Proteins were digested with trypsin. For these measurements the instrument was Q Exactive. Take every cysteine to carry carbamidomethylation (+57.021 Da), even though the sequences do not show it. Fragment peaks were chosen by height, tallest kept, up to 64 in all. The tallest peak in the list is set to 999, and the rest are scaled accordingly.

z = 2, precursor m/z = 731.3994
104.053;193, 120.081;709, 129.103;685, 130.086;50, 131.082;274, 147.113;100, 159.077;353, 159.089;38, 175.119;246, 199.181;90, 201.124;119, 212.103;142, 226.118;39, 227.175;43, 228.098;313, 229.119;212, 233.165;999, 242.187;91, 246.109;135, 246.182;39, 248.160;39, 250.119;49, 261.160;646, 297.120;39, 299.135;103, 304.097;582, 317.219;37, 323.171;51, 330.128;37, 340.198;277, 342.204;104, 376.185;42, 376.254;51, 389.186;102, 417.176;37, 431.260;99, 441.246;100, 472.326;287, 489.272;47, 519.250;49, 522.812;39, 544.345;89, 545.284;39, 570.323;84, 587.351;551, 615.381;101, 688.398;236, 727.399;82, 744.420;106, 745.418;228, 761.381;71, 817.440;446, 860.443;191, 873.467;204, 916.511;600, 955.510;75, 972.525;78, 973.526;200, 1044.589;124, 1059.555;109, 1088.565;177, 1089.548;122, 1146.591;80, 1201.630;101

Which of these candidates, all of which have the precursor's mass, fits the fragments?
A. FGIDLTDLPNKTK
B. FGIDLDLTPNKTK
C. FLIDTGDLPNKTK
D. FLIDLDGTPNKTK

D. Matching the b and y ions to the spectrum gives 5 for A, 6 for B, 9 for C and 12 for D.

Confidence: secure
Assignments:
120.081,Imm-F
129.103,y1-H2O
130.086,y1-NH3
147.113,y1
233.165,a2
248.160,y2
261.160,b2
340.198,internal PNK
342.204,internal LID
376.254,y3
441.246,internal TPNK
489.272,b4
570.323,y5-NH3
587.351,y5
688.398,y6
727.399,y7-H2O
745.418,y7
860.443,y8
955.510,y9-H2O
973.526,y9
1088.565,y10
1201.630,y11